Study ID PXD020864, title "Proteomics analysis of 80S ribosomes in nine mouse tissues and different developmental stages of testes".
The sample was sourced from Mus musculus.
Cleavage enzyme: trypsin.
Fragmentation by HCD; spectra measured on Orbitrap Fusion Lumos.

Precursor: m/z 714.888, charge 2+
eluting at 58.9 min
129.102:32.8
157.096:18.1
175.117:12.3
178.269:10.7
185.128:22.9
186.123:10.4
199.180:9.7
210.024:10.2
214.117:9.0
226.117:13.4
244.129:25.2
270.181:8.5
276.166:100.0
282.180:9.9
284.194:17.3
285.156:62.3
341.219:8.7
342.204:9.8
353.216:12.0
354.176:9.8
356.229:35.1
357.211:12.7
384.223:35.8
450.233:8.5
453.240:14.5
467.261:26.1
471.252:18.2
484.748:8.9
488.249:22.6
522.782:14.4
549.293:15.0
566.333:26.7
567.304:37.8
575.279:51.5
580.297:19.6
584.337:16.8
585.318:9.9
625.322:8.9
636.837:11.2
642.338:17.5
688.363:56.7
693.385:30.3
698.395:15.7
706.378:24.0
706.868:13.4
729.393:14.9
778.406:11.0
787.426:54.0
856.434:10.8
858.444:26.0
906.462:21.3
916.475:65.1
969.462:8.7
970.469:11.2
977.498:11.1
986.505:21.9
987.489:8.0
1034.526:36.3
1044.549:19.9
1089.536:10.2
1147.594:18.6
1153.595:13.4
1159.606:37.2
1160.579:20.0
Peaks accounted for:
* 175.117 = y1 +R
* 276.166 = y2 +T
* 488.249 = y4 +PD
* 575.279 = y5 +S
* 688.363 = y6 +I
* 787.426 = y7 +V
* 916.475 = y8 +E
* 1044.549 = y9 +K
* 522.782 = y9++
* 1159.606 = y10 +D
* 580.297 = y10++
* 636.837 = y11++ +I
* 157.096 = b1 +[Carbamyl]-L
* 270.181 = b2 +I
* 642.338 = b5 +DKE
* 1153.595 = b10
* 450.233 = y8-NH3++
* 625.322 = b5-NH3
* 129.102 = a1
* 357.211 = a3
* 706.378 = parent-NH3++
* 244.129 = internal DK
What it could be:
* [Carbamyl]-LIDKEVISPDTR [85%]
Formula: C61H105N17O22
Share of listed intensity explained: 46%
Bond coverage: 10 of 11
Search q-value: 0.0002
Species: Mus musculus
Precursor neutral mass: 1427.761 Da
Stretches of unproven order: P9-D10